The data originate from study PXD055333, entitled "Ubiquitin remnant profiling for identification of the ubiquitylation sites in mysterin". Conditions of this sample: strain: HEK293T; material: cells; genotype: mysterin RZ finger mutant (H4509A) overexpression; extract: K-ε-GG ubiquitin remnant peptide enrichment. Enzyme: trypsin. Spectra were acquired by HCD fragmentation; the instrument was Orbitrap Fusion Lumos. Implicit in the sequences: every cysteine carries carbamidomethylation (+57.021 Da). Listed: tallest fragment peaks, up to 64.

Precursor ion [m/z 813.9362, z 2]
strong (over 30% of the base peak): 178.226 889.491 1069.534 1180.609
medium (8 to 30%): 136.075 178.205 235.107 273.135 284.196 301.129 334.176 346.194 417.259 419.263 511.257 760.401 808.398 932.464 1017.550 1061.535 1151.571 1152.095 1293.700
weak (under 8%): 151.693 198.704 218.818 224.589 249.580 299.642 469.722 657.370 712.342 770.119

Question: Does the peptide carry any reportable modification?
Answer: Yes. To report: a diglycine remnant of ubiquitin on K11.

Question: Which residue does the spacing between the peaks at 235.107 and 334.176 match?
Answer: The gap comes to 99.069. The residue that fits is valine (V), residue mass 99.068.

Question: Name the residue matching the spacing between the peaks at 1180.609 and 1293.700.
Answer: The spacing of 113.091 matches leucine or isoleucine (L/I), whose residue mass is 113.084.

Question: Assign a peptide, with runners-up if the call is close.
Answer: YAVLYQPLFDK(gg)R
Conf.: 99%

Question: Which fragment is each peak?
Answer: imm. Y 136.08 | b2 235.11 | internal-AVL 284.20 | b3 334.18 | y2 417.26 | y6 889.49 | y7 1017.55 | y8 1180.61 | y9 1293.70

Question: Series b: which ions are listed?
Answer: b2 and b3.